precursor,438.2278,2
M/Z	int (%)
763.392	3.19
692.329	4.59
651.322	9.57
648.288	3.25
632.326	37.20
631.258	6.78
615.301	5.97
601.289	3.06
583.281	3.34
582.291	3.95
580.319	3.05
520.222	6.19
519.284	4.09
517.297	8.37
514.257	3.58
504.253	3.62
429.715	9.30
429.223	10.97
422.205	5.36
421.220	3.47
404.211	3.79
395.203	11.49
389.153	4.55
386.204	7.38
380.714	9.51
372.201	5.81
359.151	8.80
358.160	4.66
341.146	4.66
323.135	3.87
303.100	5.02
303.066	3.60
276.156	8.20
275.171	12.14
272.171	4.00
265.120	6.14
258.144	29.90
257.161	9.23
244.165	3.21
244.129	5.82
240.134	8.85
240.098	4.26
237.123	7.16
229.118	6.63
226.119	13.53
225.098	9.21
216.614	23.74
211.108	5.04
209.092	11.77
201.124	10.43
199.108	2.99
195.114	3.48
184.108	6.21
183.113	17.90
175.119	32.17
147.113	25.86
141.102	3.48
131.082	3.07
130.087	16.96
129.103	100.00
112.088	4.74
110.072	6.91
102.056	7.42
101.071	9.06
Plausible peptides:
1) DKDLEQK - confident
PTMs: none | Molecular formula: C36H62N10O15 | Theoretical neutral mass: 874.4396 Da | Mass error: +1.6 ppm | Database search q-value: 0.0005 | Taxon: Homo sapiens | Neutral mass: 874.441 Da | Order taken from the database: none
Fragment ions: immonium Q at 101.07, immonium E at 102.06, y1-H2O at 129.10, y1-NH3 at 130.09, y1 at 147.11, b2-H2O at 226.12, b2 at 244.13, y2-H2O at 257.16, y2-NH3 at 258.14, y2 at 275.17, b3-H2O at 341.15, internal DLE at 358.16, b3 at 359.15, y6-NH3^2+ at 372.20, y6^2+ at 380.71, y3-H2O at 386.20, y3 at 404.21, p-H2O^2+ at 429.22, p-NH3^2+ at 429.72, y4 at 517.30, b5 at 601.29, y5-NH3 at 615.30, y5 at 632.33

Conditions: The sample was taken from Homo sapiens. Experimental condition: material: brain tissue; clinical group: idiopathic Parkinson's disease. Enzyme used for proteolysis: trypsin. Setup: Q Exactive HF, HCD.